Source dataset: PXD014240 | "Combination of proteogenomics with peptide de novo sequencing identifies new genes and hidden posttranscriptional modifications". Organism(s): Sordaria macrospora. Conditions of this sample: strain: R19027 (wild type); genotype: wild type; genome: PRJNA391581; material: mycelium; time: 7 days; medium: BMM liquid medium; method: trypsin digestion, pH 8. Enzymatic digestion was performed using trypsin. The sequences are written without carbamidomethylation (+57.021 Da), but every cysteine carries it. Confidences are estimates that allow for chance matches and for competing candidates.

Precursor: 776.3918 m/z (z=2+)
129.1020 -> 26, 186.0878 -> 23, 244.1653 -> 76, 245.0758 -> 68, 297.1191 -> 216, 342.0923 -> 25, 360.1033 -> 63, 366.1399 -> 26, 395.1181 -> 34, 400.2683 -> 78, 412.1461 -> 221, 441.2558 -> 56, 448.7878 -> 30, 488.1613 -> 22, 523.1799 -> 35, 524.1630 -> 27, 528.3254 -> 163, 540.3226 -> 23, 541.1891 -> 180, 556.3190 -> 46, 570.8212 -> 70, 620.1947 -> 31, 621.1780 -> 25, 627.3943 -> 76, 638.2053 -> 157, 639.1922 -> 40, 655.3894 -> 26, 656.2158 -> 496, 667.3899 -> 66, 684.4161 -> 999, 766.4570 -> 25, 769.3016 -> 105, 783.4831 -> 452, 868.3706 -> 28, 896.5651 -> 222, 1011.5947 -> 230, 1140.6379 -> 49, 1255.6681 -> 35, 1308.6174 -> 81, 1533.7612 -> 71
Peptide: (pyro)-QGQDEDLVGVQRPK, 99%
Formula: C65H106N20O24
Matched intensity: 95%
Bond coverage: 10 of 13
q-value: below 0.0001
Taxon: Sordaria macrospora
Peaks accounted for: 129.1020 = y1-H2O+, 186.0878 = internal GQ, 244.1653 = y2+, 245.0758 = internal DE, 297.1191 = b3+, 342.0923 = internal DED-H2O, 360.1033 = internal DED, 395.1181 = b4-NH3+, 400.2683 = y3+, 412.1461 = b4+, 441.2558 = internal GVQR, 448.7878 = y8++, 488.1613 = internal QDED, 523.1799 = b5-H2O+, 524.1630 = b5-NH3+, 528.3254 = y4+, 541.1891 = b5+, 570.8212 = y10++, 627.3943 = y5+, 638.2053 = b6-H2O+, 639.1922 = b6-NH3+, 656.2158 = b6+, 667.3899 = y6-NH3+, 684.4161 = y6+, 766.4570 = y7-NH3+, 769.3016 = b7+, 783.4831 = y7+, 868.3706 = b8+, 896.5651 = y8+, 1011.5947 = y9+, 1140.6379 = y10+, 1255.6681 = y11+, 1308.6174 = b12+